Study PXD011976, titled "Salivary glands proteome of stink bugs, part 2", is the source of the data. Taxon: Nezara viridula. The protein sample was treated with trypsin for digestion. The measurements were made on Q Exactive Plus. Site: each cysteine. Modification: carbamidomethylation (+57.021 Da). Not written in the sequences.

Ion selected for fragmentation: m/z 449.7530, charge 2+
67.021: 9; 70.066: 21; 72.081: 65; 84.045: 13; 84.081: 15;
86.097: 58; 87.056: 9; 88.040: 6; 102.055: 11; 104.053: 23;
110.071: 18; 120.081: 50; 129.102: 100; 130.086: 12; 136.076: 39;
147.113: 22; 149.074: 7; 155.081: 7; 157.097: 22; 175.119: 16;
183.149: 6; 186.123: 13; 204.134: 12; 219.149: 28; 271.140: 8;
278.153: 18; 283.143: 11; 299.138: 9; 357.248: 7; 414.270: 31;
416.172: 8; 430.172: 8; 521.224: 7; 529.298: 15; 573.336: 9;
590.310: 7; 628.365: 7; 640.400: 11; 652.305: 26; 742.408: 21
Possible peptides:
#1 GVNVDPIGK (99%)
Modified residues: none
Explained intensity: 56%
Bond coverage: 6 of 8
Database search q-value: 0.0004
Neutral mass: 897.491 Da
Peak annotations: [(129.10, "a(2)"), (72.08, "imm. V"), (86.10, "imm. L/I"), (414.27, "y(4)"), (157.10, "b(2)"), (147.11, "y(1)"), (70.07, "imm. P"), (742.41, "y(7)"), (529.30, "y(5)"), (84.08, "imm. K-NH3"), (186.12, "y(2)-H2O"), (204.13, "y(2)"), (130.09, "y(1)-NH3"), (87.06, "imm. N"), (271.14, "b(3)"), (628.37, "y(6)"), (88.04, "imm. D")]